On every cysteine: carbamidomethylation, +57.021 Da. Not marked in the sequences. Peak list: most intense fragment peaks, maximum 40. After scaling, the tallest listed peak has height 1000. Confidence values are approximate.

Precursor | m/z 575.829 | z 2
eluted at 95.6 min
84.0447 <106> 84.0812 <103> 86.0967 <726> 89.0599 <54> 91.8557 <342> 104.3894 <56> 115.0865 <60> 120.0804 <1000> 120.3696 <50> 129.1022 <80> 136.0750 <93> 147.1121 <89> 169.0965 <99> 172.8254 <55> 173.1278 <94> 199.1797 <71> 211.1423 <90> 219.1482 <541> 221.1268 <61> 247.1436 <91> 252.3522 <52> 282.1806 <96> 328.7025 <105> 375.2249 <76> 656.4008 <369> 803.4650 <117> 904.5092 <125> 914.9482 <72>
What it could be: {"VFTFPALLDK": "99%"}
Formula: C57H87N11O14 | Backbone bonds with an ion: 5 of 9 | From protein: Sterol uptake control protein 2 (UPC2, Q12151) | Protein positions: 822-831 | Species: Saccharomyces cerevisiae | Observed mass: 1149.643 Da | Order not shown by the fragments: V1-F2, P5-L7, L8-D9
Peak assignments: 84.0812 imm K-NH3, 86.0967 imm L/I, 120.0804 imm F, 129.1022 y1-H2O, 147.1121 y1, 169.0965 int PA, 219.1482 a2, 247.1436 b2, 282.1806 int PAL, 328.7025 y6 2+, 375.2249 y3, 656.4008 y6, 803.4650 y7, 904.5092 y8

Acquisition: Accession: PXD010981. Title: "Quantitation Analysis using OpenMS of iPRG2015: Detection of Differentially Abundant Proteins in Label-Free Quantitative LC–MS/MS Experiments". Taxon: Saccharomyces cerevisiae. Conditions of this sample: strain: S288c (ATCC 204508); material: tryptic digest of whole cells with spiked-in protein digests; spike-in mixture: sample 1. Peptides were generated by digestion with trypsin. Mass spectrometer Q Exactive, fragmentation HCD.